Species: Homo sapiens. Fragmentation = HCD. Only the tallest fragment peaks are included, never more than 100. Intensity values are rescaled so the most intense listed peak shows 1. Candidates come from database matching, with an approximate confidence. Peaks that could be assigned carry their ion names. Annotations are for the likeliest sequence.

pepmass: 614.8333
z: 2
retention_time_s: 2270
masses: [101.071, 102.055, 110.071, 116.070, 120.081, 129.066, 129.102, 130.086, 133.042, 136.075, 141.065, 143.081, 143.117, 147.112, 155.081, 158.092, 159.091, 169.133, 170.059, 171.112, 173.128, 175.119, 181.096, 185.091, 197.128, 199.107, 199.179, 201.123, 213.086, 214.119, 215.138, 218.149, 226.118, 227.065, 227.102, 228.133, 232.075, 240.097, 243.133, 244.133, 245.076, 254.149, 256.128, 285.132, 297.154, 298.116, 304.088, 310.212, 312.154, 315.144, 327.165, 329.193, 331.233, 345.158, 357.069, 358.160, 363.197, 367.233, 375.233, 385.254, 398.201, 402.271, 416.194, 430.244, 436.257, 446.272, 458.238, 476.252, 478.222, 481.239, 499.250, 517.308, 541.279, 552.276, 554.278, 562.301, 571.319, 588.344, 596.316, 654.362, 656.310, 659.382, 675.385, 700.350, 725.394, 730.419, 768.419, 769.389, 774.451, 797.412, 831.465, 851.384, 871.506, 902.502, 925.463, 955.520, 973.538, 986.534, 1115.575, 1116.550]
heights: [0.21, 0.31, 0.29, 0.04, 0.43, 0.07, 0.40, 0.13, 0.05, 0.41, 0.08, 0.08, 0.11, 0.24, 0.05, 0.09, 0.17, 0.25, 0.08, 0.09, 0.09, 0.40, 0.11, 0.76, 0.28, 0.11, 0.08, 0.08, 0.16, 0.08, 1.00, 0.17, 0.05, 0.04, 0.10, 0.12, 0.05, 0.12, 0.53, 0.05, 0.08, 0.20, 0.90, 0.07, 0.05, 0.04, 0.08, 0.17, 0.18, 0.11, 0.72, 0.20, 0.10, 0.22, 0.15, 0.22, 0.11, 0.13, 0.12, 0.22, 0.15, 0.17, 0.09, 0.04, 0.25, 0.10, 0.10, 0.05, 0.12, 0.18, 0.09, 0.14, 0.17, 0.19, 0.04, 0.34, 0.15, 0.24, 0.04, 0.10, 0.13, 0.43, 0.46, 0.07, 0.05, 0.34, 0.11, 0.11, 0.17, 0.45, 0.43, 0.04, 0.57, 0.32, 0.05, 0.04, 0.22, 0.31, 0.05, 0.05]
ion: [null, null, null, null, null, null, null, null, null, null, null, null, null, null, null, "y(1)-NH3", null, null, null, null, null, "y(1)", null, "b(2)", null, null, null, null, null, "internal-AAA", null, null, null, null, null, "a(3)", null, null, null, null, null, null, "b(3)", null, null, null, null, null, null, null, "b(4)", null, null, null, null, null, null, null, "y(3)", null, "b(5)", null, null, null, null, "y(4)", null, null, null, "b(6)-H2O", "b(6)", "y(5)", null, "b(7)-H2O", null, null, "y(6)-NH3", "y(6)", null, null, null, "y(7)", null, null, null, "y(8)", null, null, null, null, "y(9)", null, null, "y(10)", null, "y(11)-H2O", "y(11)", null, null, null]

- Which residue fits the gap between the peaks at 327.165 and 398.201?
  Here the gap is 71.036, a match for alanine (A) with its residue mass of 71.037.

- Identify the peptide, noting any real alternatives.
    (+42.01)-AAAAATAAAAASIR (confidence 0.99)

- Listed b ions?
  b2, b3, b4, b5 and b6.

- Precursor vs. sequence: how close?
  Referenced to the computed m/z of 614.8359, the error is -4.1 ppm.

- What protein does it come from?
  Sec1 family domain-containing protein 1 (SCFD1, Q8WVM8), residues 3 to 16.